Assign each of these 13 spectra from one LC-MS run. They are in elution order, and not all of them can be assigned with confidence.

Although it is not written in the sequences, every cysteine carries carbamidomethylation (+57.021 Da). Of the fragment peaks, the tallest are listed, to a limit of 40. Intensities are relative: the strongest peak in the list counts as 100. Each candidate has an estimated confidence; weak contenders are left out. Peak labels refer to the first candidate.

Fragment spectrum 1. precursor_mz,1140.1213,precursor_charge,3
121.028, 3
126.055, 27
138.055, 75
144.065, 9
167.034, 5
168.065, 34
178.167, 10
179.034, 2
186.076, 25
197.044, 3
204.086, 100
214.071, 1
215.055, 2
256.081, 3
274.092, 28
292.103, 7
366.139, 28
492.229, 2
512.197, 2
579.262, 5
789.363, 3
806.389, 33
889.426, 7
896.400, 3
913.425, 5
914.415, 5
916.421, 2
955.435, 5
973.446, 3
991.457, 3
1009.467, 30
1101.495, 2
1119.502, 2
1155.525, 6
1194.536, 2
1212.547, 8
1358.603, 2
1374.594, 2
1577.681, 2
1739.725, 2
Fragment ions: 492.229 -> y4, 579.262 -> y5, 138.055 -> HexNAc fragment oxonium, 144.065 -> HexNAc fragment oxonium, 168.065 -> HexNAc-2H2O oxonium, 186.076 -> HexNAc-H2O oxonium, 204.086 -> HexNAc oxonium, 274.092 -> NeuAc-H2O oxonium, 292.103 -> NeuAc oxonium, 366.139 -> HexHexNAc oxonium, 512.197 -> HexHexNAcFuc oxonium, 806.389 -> Y0, 1009.467 -> Y1, 1155.525 -> Y1+Fuc, 1212.547 -> Y2, 1358.603 -> Y2+Fuc, 1374.594 -> Y3
Rank 1: NISSEEK carrying about 2612 Da of N-glycan of unsettled composition (90%)

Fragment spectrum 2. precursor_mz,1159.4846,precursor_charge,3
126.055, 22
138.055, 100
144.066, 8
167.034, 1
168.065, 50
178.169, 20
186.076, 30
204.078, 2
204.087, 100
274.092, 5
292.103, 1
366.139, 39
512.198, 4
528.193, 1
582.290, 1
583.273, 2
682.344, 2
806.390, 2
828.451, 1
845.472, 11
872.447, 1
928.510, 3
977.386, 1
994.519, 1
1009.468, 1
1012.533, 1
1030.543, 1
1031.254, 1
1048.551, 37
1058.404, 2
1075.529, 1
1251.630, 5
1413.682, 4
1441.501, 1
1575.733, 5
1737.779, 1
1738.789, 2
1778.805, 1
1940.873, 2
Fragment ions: no ion series assigned
Rank 1: no confident match

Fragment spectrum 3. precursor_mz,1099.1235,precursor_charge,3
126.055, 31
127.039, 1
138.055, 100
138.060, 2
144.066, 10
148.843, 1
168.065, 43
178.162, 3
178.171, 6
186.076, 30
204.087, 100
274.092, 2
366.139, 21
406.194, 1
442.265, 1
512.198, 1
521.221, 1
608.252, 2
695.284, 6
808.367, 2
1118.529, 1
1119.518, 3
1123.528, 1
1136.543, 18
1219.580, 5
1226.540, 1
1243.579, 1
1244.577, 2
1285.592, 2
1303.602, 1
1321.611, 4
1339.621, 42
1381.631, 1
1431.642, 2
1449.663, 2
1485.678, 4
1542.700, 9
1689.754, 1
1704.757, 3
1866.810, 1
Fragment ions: 406.194 -> y4, 521.221 -> y5, 608.252 -> y6, 695.284 -> y7, 808.367 -> y8, 442.265 -> b4, 138.055 -> HexNAc fragment oxonium, 144.066 -> HexNAc fragment oxonium, 168.065 -> HexNAc-2H2O oxonium, 186.076 -> HexNAc-H2O oxonium, 204.087 -> HexNAc oxonium, 366.139 -> HexHexNAc oxonium, 512.198 -> HexHexNAcFuc oxonium, 1136.543 -> Y0, 1339.621 -> Y1, 1485.678 -> Y1+Fuc, 1542.700 -> Y2, 1704.757 -> Y3, 1866.810 -> Y4
Rank 1: ITNISSDDSGK carrying about 2159 Da of N-glycan of unsettled composition (90%)

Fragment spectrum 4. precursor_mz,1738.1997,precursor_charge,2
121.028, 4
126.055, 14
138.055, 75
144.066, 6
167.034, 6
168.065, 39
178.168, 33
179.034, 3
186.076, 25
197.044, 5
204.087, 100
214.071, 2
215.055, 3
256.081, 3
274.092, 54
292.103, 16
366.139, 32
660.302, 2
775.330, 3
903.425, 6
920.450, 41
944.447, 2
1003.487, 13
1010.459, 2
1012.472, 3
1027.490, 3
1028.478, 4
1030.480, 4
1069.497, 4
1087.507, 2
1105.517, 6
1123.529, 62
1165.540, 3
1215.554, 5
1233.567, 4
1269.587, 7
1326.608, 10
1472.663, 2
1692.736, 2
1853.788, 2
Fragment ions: no ion series assigned
Rank 1: none found

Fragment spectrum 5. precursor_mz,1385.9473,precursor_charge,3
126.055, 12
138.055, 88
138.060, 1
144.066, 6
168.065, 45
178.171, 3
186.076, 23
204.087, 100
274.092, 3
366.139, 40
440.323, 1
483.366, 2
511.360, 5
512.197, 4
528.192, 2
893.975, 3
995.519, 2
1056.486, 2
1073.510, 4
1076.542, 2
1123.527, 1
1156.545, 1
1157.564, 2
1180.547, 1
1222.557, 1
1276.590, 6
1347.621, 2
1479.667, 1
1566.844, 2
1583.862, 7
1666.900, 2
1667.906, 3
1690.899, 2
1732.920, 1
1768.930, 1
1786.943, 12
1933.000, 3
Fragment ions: no ion series assigned
Rank 1: no peptide assigned

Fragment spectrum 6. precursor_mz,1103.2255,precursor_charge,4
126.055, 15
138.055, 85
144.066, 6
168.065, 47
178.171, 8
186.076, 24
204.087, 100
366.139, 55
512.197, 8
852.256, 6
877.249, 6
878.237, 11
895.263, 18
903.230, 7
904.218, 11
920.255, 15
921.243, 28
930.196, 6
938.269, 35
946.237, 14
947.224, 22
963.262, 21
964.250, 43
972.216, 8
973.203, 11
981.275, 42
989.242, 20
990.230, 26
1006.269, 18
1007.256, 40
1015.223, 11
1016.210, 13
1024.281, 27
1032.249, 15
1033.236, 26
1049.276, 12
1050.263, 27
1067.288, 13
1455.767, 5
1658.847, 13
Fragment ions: no ion series assigned
Rank 1: unknown

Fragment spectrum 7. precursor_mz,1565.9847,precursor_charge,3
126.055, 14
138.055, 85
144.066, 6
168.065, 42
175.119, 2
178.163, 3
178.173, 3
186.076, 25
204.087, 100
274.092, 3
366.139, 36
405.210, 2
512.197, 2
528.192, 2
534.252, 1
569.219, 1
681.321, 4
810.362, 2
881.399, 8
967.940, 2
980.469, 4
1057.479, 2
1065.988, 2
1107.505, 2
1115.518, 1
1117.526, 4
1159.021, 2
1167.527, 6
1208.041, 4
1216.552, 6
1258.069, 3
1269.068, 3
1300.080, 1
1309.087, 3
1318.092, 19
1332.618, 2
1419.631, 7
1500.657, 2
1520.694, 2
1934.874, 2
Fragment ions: no ion series assigned
Rank 1: unassigned

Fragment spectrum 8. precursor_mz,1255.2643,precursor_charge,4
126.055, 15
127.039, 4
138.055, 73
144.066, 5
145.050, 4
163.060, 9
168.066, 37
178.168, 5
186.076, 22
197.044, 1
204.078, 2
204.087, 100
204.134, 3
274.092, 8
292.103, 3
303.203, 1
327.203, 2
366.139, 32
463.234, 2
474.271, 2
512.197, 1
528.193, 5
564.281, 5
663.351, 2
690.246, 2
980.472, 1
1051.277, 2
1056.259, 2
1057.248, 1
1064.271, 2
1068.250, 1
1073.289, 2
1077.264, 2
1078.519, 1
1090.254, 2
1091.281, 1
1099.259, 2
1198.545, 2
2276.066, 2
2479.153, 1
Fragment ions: 204.134 -> y2, 303.203 -> y3, 463.234 -> y4, 564.281 -> y5, 663.351 -> y6, 327.203 -> b3, 474.271 -> b4, 138.055 -> HexNAc fragment oxonium, 144.066 -> HexNAc fragment oxonium, 168.066 -> HexNAc-2H2O oxonium, 186.076 -> HexNAc-H2O oxonium, 204.087 -> HexNAc oxonium, 274.092 -> NeuAc-H2O oxonium, 292.103 -> NeuAc oxonium, 366.139 -> HexHexNAc oxonium, 512.197 -> HexHexNAcFuc oxonium, 528.193 -> Hex2HexNAc oxonium, 2276.066 -> Y1, 2479.153 -> Y2
Rank 1: VINFYAGANQSMNVTCVGK, glycosylated (about 2944 Da of glycan, composition uncertain), taking the precursor as the M+1 isotope peak (90%)

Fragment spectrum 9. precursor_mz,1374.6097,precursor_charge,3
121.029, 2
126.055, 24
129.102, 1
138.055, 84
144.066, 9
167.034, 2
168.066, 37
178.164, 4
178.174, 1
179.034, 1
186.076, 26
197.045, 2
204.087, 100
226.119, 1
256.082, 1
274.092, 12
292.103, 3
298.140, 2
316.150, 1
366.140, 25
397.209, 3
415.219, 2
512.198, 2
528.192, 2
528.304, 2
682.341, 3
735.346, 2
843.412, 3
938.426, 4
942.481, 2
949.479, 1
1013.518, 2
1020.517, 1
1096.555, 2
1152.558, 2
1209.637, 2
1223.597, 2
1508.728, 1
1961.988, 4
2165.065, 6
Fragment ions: 735.346 -> y6, 949.479 -> y8, 1020.517 -> y9, 316.150 -> b3, 415.219 -> b4, 528.304 -> b5, 843.412 -> b8, 942.481 -> b9, 1013.518 -> b10, 129.102 -> y1-H2O, 298.140 -> b3-H2O, 397.209 -> b4-H2O, 1096.555 -> b11-H2O, 1209.637 -> b12-H2O, 138.055 -> HexNAc fragment oxonium, 144.066 -> HexNAc fragment oxonium, 168.066 -> HexNAc-2H2O oxonium, 186.076 -> HexNAc-H2O oxonium, 204.087 -> HexNAc oxonium, 366.140 -> HexHexNAc oxonium, 512.198 -> HexHexNAcFuc oxonium, 528.192 -> Hex2HexNAc oxonium, 1961.988 -> Y0, 2165.065 -> Y1
Rank 1: DVTVIEGEVATISCQVNK plus an N-glycan near 2159 Da; its composition is open, taking the precursor as the M+1 isotope peak (90%)

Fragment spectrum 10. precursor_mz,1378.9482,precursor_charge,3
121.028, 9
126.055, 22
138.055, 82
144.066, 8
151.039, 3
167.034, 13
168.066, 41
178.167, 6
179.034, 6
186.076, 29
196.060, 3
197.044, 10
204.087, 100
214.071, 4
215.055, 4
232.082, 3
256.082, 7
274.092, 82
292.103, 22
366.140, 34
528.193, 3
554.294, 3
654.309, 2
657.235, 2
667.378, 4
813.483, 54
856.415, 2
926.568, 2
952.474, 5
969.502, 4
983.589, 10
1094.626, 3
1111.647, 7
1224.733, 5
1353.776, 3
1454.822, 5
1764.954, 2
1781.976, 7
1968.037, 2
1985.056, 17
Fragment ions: 813.483 -> y9, 926.568 -> y10, 983.589 -> y11, 1111.647 -> y12, 1224.733 -> y13, 1353.776 -> y14, 1454.822 -> y15, 856.415 -> b8, 969.502 -> b9, 1094.626 -> y12-NH3, 654.309 -> b6-NH3, 952.474 -> b9-NH3, 138.055 -> HexNAc fragment oxonium, 144.066 -> HexNAc fragment oxonium, 168.066 -> HexNAc-2H2O oxonium, 186.076 -> HexNAc-H2O oxonium, 204.087 -> HexNAc oxonium, 274.092 -> NeuAc-H2O oxonium, 292.103 -> NeuAc oxonium, 366.140 -> HexHexNAc oxonium, 528.193 -> Hex2HexNAc oxonium, 657.235 -> HexHexNAcNeuAc oxonium, 1781.976 -> Y0, 1985.056 -> Y1
Rank 1: NN[Glycan:HexNAc4Hex5Fuc1NeuAc2]VTEIQGIPGAASGLIK selected as M+2 (90%)
Modifications: an N-glycan of composition HexNAc4Hex5Fuc1NeuAc2 on N2
Share of listed intensity explained: 84%

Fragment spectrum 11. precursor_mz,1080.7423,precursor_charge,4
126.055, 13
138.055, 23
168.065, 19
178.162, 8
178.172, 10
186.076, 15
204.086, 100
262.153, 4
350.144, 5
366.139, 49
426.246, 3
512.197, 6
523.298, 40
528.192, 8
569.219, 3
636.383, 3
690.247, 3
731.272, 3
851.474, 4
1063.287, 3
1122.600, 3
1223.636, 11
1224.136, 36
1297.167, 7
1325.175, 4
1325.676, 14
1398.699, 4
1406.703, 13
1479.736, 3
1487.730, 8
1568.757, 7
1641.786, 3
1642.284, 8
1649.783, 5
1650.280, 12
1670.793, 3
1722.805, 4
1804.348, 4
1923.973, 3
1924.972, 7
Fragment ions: 426.246 -> y4, 523.298 -> y5, 262.153 -> y5^2, 636.383 -> y6, 851.474 -> y9, 138.055 -> HexNAc fragment oxonium, 168.065 -> HexNAc-2H2O oxonium, 186.076 -> HexNAc-H2O oxonium, 204.086 -> HexNAc oxonium, 366.139 -> HexHexNAc oxonium, 512.197 -> HexHexNAcFuc oxonium, 528.192 -> Hex2HexNAc oxonium, 1223.636 -> Y1^2, 1325.175 -> Y2^2
Rank 1: IGPGEPLELLCNVSGALPPPGR, glycosylated (about 2077 Da of glycan, composition uncertain) (90%)

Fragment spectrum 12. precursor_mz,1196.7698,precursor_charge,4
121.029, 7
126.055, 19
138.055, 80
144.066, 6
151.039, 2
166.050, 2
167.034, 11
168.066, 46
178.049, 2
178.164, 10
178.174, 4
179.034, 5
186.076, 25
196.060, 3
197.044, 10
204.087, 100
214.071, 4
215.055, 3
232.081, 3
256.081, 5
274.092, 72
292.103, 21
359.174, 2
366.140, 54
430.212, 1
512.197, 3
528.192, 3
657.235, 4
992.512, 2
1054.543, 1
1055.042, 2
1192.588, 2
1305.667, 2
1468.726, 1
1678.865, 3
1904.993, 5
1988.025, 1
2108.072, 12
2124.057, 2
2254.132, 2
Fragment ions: no ion series assigned
Rank 1: no peptide assigned

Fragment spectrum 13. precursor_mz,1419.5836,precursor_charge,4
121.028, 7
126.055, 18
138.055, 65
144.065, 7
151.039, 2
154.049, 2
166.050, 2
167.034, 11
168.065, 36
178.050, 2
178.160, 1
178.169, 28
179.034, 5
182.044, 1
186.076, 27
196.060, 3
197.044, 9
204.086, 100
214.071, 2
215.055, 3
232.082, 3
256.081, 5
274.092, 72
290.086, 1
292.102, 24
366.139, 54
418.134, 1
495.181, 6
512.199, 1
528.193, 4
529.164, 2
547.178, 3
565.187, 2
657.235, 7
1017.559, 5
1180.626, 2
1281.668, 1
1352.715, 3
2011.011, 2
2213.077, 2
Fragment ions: no ion series assigned
Rank 1: none found

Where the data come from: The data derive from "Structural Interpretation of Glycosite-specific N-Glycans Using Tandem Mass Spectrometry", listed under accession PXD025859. Conditions of this sample: organism: Mus musculus; material: brain; treatment: untreated; extract: C18 desalting, MAX then HILIC glycopeptide enrichment. Proteolysis: trypsin. Acquisition details: instrument Orbitrap Fusion Lumos, fragmentation HCD.